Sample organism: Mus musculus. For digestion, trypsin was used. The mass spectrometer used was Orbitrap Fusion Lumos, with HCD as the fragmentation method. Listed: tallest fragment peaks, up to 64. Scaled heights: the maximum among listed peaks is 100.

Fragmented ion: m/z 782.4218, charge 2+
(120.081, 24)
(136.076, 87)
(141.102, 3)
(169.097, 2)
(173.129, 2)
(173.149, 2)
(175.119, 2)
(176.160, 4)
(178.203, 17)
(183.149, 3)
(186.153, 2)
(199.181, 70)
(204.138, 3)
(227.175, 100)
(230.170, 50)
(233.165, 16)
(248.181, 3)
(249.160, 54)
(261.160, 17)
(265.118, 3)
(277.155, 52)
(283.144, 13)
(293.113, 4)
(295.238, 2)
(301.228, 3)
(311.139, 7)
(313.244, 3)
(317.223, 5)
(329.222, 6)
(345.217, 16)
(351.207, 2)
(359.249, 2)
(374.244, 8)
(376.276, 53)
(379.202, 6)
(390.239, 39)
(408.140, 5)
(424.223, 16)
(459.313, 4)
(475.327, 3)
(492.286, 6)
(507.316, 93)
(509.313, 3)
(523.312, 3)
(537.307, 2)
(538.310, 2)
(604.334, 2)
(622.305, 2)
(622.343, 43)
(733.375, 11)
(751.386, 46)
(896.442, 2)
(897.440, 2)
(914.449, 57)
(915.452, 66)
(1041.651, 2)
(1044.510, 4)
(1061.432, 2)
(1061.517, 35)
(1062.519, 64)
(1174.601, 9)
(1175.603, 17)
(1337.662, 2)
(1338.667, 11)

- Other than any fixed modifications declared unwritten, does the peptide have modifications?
  Yes. What should be reported: a TMT 6/10/11-plex tag on K10.

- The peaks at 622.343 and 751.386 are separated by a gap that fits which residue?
  Subtraction gives 129.043, which matches the residue mass of glutamate (E) (129.043).

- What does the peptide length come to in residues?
  10 residues long.

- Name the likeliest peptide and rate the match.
  ILYLFYEDMK(+229.16) [0.99]

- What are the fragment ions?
  m/z 120.081: immonium F
m/z 136.076: immonium Y
m/z 199.181: a2
m/z 227.175: b2
m/z 230.170: tag ion
m/z 233.165: int(LF-CO)
m/z 249.160: int(LY-CO)
m/z 261.160: int(LF)
m/z 265.118: int(YE-CO)
m/z 277.155: int(LY)
m/z 283.144: int(FY-CO)
m/z 293.113: int(YE)
m/z 311.139: int(FY)
m/z 359.249: y1-NH3
m/z 376.276: y1
m/z 390.239: b3
m/z 408.140: int(YED)
m/z 424.223: int(YLF)
m/z 507.316: y2
m/z 537.307: int(LYLF)
m/z 604.334: y3-H2O
m/z 622.343: y3
m/z 733.375: y4-H2O
m/z 751.386: y4
m/z 896.442: y5-H2O
m/z 897.440: y5-H2O iso1
m/z 914.449: y5
m/z 915.452: y5 iso1
m/z 1061.517: y6
m/z 1174.601: y7
m/z 1337.662: y8

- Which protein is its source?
  Sulfotransferase 1C1 (Sult1c1, Q80VR3), residues 197 to 206; the same sequence is also encoded elsewhere (other genes: 1).

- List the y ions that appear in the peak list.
  y1, y2, y3, y4, y5, y6, y7 and y8.

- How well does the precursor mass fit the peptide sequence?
  Calc. m/z 782.4201, error +2.1 ppm.